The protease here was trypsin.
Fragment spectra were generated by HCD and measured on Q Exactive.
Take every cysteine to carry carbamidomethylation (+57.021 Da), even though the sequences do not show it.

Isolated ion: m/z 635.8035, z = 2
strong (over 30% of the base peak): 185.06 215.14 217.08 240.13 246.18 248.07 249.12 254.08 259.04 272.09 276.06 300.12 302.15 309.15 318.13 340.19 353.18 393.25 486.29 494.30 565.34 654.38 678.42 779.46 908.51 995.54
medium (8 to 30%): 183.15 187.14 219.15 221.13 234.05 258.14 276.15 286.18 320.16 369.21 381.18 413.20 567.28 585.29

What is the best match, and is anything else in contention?
DCSETLATFVK
Match probability: 99%
Could also be: none

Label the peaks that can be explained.
246.18  y_2
393.25  y_3
494.30  y_4
565.34  y_5
678.42  y_6
779.46  y_7
908.51  y_8
995.54  y_9
276.06  b_2
248.07  a_2
286.18  internal TLA
300.12  internal SET-H2O
302.15  internal ATF-H2O
318.13  internal SET
320.16  internal ATF

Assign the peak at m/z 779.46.
m/z 779.46 is identified as y_7, representing the last 7 residues (TLATFVK), charge 1+.

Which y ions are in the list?
y2, y3, y4, y5, y6, y7, y8 and y9.

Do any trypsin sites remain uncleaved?
No, none.